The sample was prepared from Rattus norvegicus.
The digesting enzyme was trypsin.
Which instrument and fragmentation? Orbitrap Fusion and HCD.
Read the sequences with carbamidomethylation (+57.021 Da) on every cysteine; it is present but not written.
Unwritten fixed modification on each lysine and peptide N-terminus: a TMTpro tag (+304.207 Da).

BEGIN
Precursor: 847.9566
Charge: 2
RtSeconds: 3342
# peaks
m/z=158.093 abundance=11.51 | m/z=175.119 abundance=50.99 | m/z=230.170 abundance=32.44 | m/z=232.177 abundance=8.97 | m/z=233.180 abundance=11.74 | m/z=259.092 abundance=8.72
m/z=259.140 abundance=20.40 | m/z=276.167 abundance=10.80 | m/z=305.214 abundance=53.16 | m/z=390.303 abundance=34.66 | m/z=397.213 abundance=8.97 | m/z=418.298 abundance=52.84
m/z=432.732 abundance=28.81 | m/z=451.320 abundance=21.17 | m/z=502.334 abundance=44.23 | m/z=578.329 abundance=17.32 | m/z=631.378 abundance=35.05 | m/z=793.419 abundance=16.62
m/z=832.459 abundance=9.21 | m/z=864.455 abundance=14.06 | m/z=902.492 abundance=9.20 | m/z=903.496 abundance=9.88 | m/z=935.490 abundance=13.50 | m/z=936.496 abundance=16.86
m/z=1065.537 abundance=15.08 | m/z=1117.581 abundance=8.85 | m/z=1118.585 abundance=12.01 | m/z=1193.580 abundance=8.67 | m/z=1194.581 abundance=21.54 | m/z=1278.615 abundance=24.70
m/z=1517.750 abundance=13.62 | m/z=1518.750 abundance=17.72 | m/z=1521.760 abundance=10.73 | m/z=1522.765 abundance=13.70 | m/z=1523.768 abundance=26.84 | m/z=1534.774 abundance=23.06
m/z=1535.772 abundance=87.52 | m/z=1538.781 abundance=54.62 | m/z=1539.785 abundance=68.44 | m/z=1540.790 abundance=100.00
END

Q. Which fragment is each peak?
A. 305.214: tag ion, 418.298: b1, 175.119: y1, 502.334: y4, 631.378: y5, 390.303: a1, 259.140: y2-NH3, 578.329: b2, 793.419: b4, 864.455: b5, 935.490: b6, 1118.585: y10 isotope, 158.093: y1-NH3, 276.167: y2, 903.496: y8 isotope, 902.492: y8, 1117.581: y10, 1193.580: b8

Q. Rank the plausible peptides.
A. LCSQAAEELITR, probability 0.99

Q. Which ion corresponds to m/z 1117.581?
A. At m/z 1117.581 the ion is y10, which denotes the last 10 residues (SQAAEELITR), charge 1+.

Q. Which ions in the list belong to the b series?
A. b1, b2, b4, b5, b6 and b8.

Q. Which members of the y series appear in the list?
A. y1, y2, y4, y5, y8 and y10.

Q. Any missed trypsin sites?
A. No, none.